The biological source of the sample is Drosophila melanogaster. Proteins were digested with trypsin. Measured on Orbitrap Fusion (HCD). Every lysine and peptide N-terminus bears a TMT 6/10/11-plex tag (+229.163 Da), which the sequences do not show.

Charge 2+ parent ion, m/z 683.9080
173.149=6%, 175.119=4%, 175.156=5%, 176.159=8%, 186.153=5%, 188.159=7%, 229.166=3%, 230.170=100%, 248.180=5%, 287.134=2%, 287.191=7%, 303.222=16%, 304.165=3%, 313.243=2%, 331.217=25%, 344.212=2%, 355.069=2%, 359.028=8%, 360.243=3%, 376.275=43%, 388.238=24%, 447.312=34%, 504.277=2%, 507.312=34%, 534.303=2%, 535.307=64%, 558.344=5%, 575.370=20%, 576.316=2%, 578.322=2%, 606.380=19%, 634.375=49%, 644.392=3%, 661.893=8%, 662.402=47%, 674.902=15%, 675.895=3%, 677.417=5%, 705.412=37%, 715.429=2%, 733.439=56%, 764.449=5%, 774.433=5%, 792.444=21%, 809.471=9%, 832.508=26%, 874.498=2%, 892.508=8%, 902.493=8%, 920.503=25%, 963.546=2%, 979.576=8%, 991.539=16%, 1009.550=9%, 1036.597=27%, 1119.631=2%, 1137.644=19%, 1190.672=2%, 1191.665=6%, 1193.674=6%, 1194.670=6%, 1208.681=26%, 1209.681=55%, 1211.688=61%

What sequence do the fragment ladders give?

The precursor's neutral mass is 1365.801 Da, given m/z 683.9080 and charge 2+.

The y-ion series, read from the C-terminus, with a start of 19.018 (water plus a proton):
y1 376.275: +357.257 = K(+229.16)
y2 447.312: +71.037 = A
y3 575.370: +128.058 = Q
y4 662.402: +87.032 = S
y5 733.439: +71.037 = A
y6 832.508: +99.069 = V
y7 979.576: +147.068 = F
y8 1036.597: +57.021 = G
From the last y ion to the whole peptide (MH+): 330.21 = T with the terminal +229.16

b ions in order from the N-terminus, measured from a proton (1.007):
b1 331.217: +330.210 = T with the terminal +229.16
b2 388.238: +57.021 = G
b3 535.307: +147.069 = F
b4 634.375: +99.068 = V
b5 705.412: +71.037 = A
b6 792.444: +87.032 = S
b7 920.503: +128.059 = Q
b8 991.539: +71.036 = A
From the last b ion to the whole peptide (MH+ - H2O): 357.26 = K(+229.16)

So the match is TGFVASQAK, and its mass works out to 1365.802 Da.

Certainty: almost certain
Fragment matches: 376.275 (y1); 447.312 (y2); 575.370 (y3); 662.402 (y4); 733.439 (y5); 832.508 (y6); 979.576 (y7); 1036.597 (y8); 331.217 (b1); 388.238 (b2); 535.307 (b3); 634.375 (b4); 705.412 (b5); 792.444 (b6); 920.503 (b7); 991.539 (b8); 558.344 (y3-17); 644.392 (y4-18); 715.429 (y5-18); 774.433 (b6-18); 902.493 (b7-18); 303.222 (a1); 360.243 (a2); 507.312 (a3); 606.380 (a4); 677.417 (a5); 764.449 (a6); 892.508 (a7); 963.546 (a8); 674.902 (precursor-18^2+); 287.134 (int(ASQ)); 304.165 (int(GFV)); 230.170 (cleaved tag)